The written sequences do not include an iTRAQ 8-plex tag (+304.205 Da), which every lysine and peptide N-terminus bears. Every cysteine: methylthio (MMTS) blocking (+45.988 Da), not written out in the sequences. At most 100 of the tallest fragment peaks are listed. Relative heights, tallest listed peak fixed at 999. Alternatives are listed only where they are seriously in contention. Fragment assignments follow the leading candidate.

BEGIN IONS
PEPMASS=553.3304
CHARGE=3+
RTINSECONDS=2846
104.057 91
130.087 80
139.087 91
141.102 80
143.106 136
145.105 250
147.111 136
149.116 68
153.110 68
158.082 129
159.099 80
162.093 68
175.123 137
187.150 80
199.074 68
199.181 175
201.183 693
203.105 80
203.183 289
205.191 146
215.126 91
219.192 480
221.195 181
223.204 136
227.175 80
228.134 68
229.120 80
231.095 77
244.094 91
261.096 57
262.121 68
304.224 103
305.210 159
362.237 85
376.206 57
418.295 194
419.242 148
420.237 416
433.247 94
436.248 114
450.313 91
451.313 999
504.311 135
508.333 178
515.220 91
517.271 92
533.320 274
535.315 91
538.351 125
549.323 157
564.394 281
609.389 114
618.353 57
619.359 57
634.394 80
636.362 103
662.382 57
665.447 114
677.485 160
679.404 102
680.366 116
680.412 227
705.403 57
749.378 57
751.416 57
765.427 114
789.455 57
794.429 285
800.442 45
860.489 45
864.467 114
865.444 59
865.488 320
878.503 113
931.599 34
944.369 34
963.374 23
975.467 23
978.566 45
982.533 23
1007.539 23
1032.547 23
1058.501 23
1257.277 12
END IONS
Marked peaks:
y_1 +K: 451.313
y_2 +G: 508.333
y_3 +T: 609.389
y_4 +A: 680.412
b_1 +D: 420.237
b_2 +L: 533.320
b_4 +FN: 794.429
b_5 +A: 865.488
b_6 +I: 978.566
b_3-H2O: 662.382
b_7-NH3: 1032.547
tag ion: 305.210
Assignment: DLFNAIATGK
Est. probability: 0.99
Modified residues: only the fixed ones
Elemental formula: C61[13C]14H124N18[15N]2O21
Precursor mass error: +2.0 ppm
Backbone bonds with an ion: 8 of 9
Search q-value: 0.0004
Species: Homo sapiens
Measured neutral mass: 1656.969 Da
Order not fixed by the main ion series: F3-N4

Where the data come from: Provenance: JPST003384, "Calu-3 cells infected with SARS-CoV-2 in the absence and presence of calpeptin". The biological source of the sample is Homo sapiens. Recorded for this sample: strain: Calu-3; material: cells. enzyme=trypsin. Acquisition instrument: TripleTOF 5600.